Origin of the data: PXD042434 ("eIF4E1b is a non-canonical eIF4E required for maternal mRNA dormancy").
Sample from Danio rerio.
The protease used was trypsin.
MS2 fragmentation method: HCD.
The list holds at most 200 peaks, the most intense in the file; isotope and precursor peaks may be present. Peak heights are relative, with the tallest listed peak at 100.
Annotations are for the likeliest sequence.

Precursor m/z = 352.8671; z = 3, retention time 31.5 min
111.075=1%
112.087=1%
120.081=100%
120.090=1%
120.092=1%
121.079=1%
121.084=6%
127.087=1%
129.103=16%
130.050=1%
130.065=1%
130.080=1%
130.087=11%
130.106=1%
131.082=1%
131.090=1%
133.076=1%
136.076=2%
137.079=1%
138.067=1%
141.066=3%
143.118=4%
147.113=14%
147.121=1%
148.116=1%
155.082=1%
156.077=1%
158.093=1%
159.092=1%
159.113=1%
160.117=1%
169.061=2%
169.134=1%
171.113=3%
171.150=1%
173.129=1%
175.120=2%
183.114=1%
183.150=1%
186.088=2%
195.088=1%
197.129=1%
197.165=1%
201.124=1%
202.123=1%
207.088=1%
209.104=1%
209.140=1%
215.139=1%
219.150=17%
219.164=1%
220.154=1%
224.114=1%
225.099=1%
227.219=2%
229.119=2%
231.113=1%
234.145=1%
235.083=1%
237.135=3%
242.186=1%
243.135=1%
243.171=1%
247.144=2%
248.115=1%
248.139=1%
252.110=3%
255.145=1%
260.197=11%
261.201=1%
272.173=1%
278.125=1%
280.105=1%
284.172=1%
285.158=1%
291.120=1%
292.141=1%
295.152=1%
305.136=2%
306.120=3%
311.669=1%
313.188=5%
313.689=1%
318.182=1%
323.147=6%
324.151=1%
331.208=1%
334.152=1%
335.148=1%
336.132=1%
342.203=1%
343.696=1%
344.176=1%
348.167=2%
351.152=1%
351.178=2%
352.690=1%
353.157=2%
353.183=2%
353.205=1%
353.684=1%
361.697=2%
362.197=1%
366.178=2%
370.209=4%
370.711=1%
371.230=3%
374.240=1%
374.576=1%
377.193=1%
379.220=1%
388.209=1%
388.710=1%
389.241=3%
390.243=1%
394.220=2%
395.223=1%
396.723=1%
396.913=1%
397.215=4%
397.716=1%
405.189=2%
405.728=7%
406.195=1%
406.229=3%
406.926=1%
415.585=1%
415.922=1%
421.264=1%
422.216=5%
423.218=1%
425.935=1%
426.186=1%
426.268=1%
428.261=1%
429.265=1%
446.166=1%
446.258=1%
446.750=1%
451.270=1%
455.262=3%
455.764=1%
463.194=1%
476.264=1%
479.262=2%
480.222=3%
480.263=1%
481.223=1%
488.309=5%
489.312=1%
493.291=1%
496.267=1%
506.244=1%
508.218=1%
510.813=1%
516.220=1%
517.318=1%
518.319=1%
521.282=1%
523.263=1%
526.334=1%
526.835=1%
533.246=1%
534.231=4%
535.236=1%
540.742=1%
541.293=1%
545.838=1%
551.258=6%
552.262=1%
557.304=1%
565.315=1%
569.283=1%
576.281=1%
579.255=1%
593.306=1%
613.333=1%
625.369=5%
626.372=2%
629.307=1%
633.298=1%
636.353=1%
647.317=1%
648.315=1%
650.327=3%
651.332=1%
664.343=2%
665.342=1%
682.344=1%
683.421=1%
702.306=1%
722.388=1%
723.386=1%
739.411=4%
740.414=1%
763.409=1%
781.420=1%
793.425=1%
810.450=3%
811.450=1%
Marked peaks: y1 +K = 147.113, y2 +L = 260.197, y3 +E = 389.241, y4 +V = 488.309, y5 +H = 625.369, y5++ = 313.188, y6 +N = 739.411, y6++ = 370.209, y7 +A = 810.450, y7++ = 405.728, y8++ +V = 455.262, b2 +FV = 247.144, b3 +A = 318.182, b5 +NH = 569.283, y1-H2O = 129.103, y1-NH3 = 130.087, y2-H2O = 242.186, y2-NH3 = 243.171, y3-H2O = 371.230, y6-NH3 = 722.388, y6-NH3++ = 361.697, y7-NH3 = 793.425, y7-H2O++ = 396.723, y7-NH3++ = 397.215, y8-H2O++ = 446.258, y8-NH3++ = 446.750, a2 = 219.150, a5 = 541.293, VA-CO internal = 143.118, AN-CO internal = 158.093, VA internal = 171.113, AN internal = 186.088, VE-CO internal = 201.124, HV-CO internal = 209.140, EL-CO internal = 215.139, NH-CO internal = 224.114, VE internal = 229.119, HV internal = 237.135, EL internal = 243.135, NH internal = 252.110, VAN internal = 285.158, ANH internal = 323.147, VEL internal = 342.203, HVE-H2O internal = 348.167, NHV internal = 351.178, HVE internal = 366.178, VANH internal = 422.216, HVEL internal = 479.262, NHVE internal = 480.222, immonium F = 120.081, y1-NH3 M+1 = 131.090, y1 M+1 = 148.116, a2 M+1 = 220.154, y2 M+1 = 261.201, y5++ M+1 = 313.689, ANH internal M+1 = 324.151, y6-NH3++ M+1 = 362.197, y6++ M+1 = 370.711, y3 M+1 = 390.243, y7-NH3++ M+1 = 397.716, y7++ M+1 = 406.229, VANH internal M+1 = 423.218, y8++ M+1 = 455.764, HVEL internal M+1 = 480.263, NHVE internal M+1 = 481.223, y4 M+1 = 489.312, y5 M+1 = 626.372, y6-NH3 M+1 = 723.386, y6 M+1 = 740.414, y7 M+1 = 811.450
What it could be:
1. FVANHVELK 99%
PTMs: none
Theoretical neutral mass: 1055.5764 Da
Intensity explained: 72%
Protein: Dolichyl-diphosphooligosaccharide--protein glycosyltransferase subunit 2 isoform X1 (rpn2, A0AC58GPH3)